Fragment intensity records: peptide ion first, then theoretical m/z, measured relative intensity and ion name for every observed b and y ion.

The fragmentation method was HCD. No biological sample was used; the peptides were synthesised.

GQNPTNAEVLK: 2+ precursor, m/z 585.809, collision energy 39
147.113 <27> y1
186.087 <100> b2
260.197 <27> y2
300.130 <7> b3
359.265 <20> y3
436.248 <14> y8++
488.308 <12> y4
498.231 <8> b5
559.345 <17> y5
673.388 <21> y6
774.436 <24> y7
871.488 <42> y8
985.531 <10> y9

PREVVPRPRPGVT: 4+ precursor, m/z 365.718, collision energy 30
120.066 <16> y1
127.584 <1> b2++
192.106 <7> b3++
241.640 <4> b4++
254.161 <18> b2
291.174 <2> b5++
363.221 <3> b9+++
383.204 <21> b3
391.735 <2> y7++
414.579 <27> b11+++
417.751 <2> b7++
440.262 <100> y8++
447.602 <5> b12+++
454.937 <14> y12+++
482.272 <35> b4
489.796 <19> y9++
539.330 <3> y10++
544.328 <2> b9++
581.341 <3> b5
603.851 <3> y11++
621.365 <4> b11++
626.362 <9> y6

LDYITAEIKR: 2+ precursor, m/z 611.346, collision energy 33
175.119 <17> y1
229.118 <22> b2
303.214 <3> y2
359.216 <6> y6++
392.182 <28> b3
415.758 <6> y7++
416.298 <7> y3
497.290 <12> y8++
505.266 <1> b4
545.341 <10> y4
554.803 <6> y9++
616.378 <24> y5
677.350 <1> b6
717.425 <100> y6
830.509 <30> y7
993.573 <18> y8
1108.600 <11> y9

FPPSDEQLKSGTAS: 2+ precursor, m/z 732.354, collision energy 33
106.050 <2> y1
177.087 <5> y2
245.128 <29> b2
422.188 <3> y5
544.240 <2> b5
550.283 <18> y6
561.767 <4> y11++
610.294 <15> y12++
658.820 <100> y13++
663.367 <7> y7
791.426 <4> y8
801.341 <2> b7
914.425 <3> b8
920.468 <4> y9
1035.495 <3> y10
1042.520 <2> b9
1122.527 <6> y11
1219.580 <52> y12

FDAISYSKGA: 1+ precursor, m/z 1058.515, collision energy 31
263.103 <36> b2
275.171 <44> y3
334.140 <100> b3
362.203 <43> y4
447.224 <12> b4
525.267 <25> y5
534.256 <11> b5
612.299 <40> y6
697.319 <9> b6
725.383 <12> y7
796.420 <20> y8
969.468 <19> b9

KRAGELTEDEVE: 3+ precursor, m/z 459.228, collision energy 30
148.060 <100> y1
247.129 <9> y2
285.203 <2> b2
378.722 <5> b7++
443.243 <11> b8++
500.757 <63> b9++
542.305 <5> b5
565.278 <52> b10++
614.812 <9> b11++
655.389 <10> b6
756.436 <6> b7
885.479 <8> b8
1000.506 <11> b9
1129.548 <16> b10

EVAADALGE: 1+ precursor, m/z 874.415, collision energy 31
148.060 <34> y1
205.082 <19> y2
229.118 <38> b2
300.155 <67> b3
318.166 <16> y3
371.193 <57> b4
486.219 <68> b5
557.257 <100> b6
670.341 <21> b7